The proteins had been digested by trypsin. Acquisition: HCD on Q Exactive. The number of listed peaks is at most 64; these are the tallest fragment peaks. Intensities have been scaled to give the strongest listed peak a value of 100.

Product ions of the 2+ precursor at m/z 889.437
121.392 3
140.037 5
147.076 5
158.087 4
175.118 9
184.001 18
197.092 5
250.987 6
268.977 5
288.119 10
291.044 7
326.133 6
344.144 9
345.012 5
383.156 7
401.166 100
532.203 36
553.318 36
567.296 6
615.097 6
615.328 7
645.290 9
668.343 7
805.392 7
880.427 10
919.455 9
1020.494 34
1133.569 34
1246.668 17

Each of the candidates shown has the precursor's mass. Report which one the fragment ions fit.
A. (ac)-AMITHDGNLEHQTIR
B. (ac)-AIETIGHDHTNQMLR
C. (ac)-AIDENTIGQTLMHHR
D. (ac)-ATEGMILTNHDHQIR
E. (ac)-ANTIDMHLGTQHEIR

The peptide is (ac)-ATEGMILTNHDHQIR (D). Matched b and y ions stand at 1 for A, 1 for B, 1 for C, 13 for D and 1 for E.

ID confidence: 0.99
Annotation:
| m/z | ion |
|---|---|
| 175.118 | y1 |
| 197.092 | b2-H2O |
| 288.119 | int TEG |
| 326.133 | b3-H2O |
| 344.144 | b3 |
| 383.156 | b4-H2O |
| 401.166 | b4 |
| 532.203 | b5 |
| 553.318 | y4 |
| 567.296 | y9 2+ |
| 615.328 | y10-NH3 2+ |
| 645.290 | b6 |
| 668.343 | y5 |
| 805.392 | y6 |
| 880.427 | p-H2O 2+ |
| 919.455 | y7 |
| 1020.494 | y8 |
| 1133.569 | y9 |
| 1246.668 | y10 |